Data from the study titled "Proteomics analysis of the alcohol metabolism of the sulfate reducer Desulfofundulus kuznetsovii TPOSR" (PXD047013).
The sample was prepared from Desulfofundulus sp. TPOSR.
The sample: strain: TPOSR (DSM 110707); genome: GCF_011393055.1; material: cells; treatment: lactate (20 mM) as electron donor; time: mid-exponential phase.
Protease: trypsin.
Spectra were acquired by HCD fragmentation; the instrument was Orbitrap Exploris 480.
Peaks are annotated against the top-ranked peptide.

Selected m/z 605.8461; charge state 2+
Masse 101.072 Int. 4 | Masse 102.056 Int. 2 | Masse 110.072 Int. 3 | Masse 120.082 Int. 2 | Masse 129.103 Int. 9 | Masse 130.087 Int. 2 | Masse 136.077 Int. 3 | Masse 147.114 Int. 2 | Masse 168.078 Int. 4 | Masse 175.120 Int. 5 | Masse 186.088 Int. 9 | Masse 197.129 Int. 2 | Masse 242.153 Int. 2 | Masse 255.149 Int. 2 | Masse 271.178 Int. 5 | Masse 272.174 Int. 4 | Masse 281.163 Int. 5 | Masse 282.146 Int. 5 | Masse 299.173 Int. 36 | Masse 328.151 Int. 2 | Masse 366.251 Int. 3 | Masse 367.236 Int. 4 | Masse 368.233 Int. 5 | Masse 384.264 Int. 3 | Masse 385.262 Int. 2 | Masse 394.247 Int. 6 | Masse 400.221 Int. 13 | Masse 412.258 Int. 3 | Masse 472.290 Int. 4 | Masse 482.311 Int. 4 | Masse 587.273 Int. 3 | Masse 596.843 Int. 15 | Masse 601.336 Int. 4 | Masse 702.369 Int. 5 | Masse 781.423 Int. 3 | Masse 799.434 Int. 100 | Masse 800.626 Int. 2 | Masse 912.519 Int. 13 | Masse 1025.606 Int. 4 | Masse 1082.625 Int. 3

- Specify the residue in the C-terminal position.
  Arginine, symbol R.

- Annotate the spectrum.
  y1+ (175.12) | y2+ (272.17) | y3+ (385.26) | y4+ (472.29) | y5+ (601.34) | y7+ (799.43) | y7++ (400.22) | y8+ (912.52) | y9+ (1025.61) | y10+ (1082.63) | b2+ (186.09) | b3+ (299.17) | b4+ (412.26) | y2-NH3+ (255.15) | y3-NH3+ (368.23) | y7-H2O+ (781.42) | b2-H2O+ (168.08) | b3-H2O+ (281.16) | b3-NH3+ (282.15) | b4-H2O+ (394.25) | a1+ (101.07) | a3+ (271.18) | a4+ (384.26) | p-H2O++ (596.84) | internal PTE (328.15) | immonium E (102.06)

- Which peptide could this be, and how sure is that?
  QGLIPTESIPR
Confidence in the match: 99%

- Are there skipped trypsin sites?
  Zero missed sites.